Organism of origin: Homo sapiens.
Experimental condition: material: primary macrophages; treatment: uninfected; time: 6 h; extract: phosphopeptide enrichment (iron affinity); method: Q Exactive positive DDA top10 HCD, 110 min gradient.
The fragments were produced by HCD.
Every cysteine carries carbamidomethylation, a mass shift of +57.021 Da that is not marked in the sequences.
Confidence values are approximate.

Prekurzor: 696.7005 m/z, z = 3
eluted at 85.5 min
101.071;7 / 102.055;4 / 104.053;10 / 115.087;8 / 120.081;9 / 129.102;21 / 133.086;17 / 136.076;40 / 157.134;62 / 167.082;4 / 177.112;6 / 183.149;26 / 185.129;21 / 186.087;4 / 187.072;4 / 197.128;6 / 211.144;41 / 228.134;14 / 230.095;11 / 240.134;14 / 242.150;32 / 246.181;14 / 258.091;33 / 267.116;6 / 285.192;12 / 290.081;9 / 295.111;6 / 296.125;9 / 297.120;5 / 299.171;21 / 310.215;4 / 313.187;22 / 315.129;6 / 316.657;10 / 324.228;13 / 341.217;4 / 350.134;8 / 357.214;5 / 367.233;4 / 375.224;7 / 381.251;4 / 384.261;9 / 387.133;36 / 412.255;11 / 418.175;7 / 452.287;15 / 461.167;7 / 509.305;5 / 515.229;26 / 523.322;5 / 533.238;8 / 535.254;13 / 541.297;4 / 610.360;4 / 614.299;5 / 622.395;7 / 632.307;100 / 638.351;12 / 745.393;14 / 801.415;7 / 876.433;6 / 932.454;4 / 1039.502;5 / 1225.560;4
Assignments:
y2: 246.181
y3: 375.224
y4: 535.254
y5: 632.307
y5 2+: 316.657
y6: 745.393
y7: 876.433
y8: 1039.502
y10: 1225.560
b2: 185.129
b3: 242.150
b4: 313.187
b5: 412.255
b6: 509.305
b7: 622.395
y3-H2O: 357.214
y5-H2O: 614.299
a2: 157.134
a4: 285.192
a5: 384.261
PL-CO internal: 183.149
QG internal: 186.087
GE internal: 187.072
VP internal: 197.128
PL internal: 211.144
GAV internal: 228.134
PC-CO internal: 230.095
PC internal: 258.091
YM-CO internal: 267.116
CE internal: 290.081
YM internal: 295.111
QGE-H2O internal: 297.120
IQG internal: 299.171
VPL internal: 310.215
QGE internal: 315.129
PLI internal: 324.228
IGAV internal: 341.217
GEY internal: 350.134
AVPL internal: 381.251
PCE internal: 387.133
CEK internal: 418.175
PLIQ internal: 452.287
PCEK internal: 515.229
PLIQGE internal: 638.351
Imm-Q: 101.071
Imm-E: 102.055
Imm-M: 104.053
Imm-Y: 136.076
Matches:
* AIGAVPLIQGEYMIPCEKV | near certain, 99%
Formula: C94H154N22O27S2
Calculated monoisotopic mass: 2087.0795 Da
Error: +0.1 ppm
Backbone bonds with an ion: 14 of 18
Protein's organism: Homo sapiens